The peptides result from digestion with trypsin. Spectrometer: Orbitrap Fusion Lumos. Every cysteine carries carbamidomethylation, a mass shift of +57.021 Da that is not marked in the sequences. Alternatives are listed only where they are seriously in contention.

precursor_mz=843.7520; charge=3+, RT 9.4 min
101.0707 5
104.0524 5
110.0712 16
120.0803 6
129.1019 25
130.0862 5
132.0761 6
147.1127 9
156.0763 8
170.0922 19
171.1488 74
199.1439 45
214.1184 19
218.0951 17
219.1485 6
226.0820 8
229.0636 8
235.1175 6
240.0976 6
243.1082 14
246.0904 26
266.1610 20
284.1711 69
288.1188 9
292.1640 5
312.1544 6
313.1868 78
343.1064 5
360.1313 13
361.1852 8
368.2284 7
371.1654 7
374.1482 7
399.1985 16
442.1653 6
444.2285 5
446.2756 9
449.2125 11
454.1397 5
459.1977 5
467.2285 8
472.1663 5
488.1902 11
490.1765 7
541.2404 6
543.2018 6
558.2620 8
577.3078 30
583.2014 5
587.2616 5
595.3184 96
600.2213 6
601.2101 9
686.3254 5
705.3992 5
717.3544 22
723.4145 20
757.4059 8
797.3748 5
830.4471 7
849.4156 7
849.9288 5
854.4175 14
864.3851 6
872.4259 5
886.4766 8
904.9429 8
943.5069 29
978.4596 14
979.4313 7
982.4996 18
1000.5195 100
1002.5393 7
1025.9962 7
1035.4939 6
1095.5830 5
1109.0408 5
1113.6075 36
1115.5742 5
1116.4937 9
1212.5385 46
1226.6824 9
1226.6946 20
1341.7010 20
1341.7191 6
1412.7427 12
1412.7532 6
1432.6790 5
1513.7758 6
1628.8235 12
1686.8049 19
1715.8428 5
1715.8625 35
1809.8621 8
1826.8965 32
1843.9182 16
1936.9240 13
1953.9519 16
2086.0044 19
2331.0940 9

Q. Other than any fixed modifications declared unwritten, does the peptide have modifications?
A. No modification to report.

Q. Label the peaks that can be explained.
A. 147.1127 = y1 +K; 284.1711 = y2 +H; 399.1985 = y3 +D; 595.3184 = y5 +PV; 723.4145 = y6 +K; 886.4766 = y7 +Y; 943.5069 = y8 +G; 1000.5195 = y9 +G; 1113.6075 = y10 +L; 1226.6946 = y11 +L; 1341.7191 = y12 +D; 1412.7532 = y13 +A; 757.4059 = y14²⁺ +T; 1628.8235 = y15 +D; 1715.8625 = y16 +S; 1843.9182 = y17 +Q; 2086.0044 = y19 +NQ; 1109.0408 = y20²⁺ +M; 2331.0940 = y21 +N; 199.1439 = b2 +VV; 313.1868 = b3 +N; 444.2285 = b4 +M; 558.2620 = b5 +N; 686.3254 = b6 +Q; 129.1019 = y1-H2O; 130.0862 = y1-NH3; 266.1610 = y2-H2O; 577.3078 = y5-H2O; 705.3992 = y6-H2O; 982.4996 = y9-H2O; 1095.5830 = y10-H2O; 849.4156 = y16-H2O²⁺; 849.9288 = y16-NH3²⁺; 1826.8965 = y17-NH3; 1953.9519 = y18-H2O; 541.2404 = b5-NH3; 171.1488 = a2; 214.1184 = internal VN; 218.0951 = internal NM-CO; 243.1082 = internal NQ; 246.0904 = internal NM; 288.1188 = internal DTA; 292.1640 = internal YK; 312.1544 = internal PVD; 360.1313 = internal NMN; 371.1654 = internal NQQ; 374.1482 = internal MNQ; 449.2125 = internal PVDH; 488.1902 = internal NMNQ; 101.0707 = Imm-Q; 104.0524 = Imm-M; 110.0712 = Imm-H

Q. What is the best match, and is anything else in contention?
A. VVNMNQQSDTADLLGGYKPVDHK
Estimated confidence: confident
Could also be: nothing close

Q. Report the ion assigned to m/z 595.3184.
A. m/z 595.3184, ion y5, the last 5 residues (PVDHK), charge 1+.

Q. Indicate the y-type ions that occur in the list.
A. y1, y2, y3, y5, y6, y7, y8, y9, y10, y11, y12, y13, y14, y15, y16, y17, y19, y20 and y21.

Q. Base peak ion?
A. That peak, m/z 1000.5195, is y9: the last 9 residues (GGYKPVDHK), charge 1+.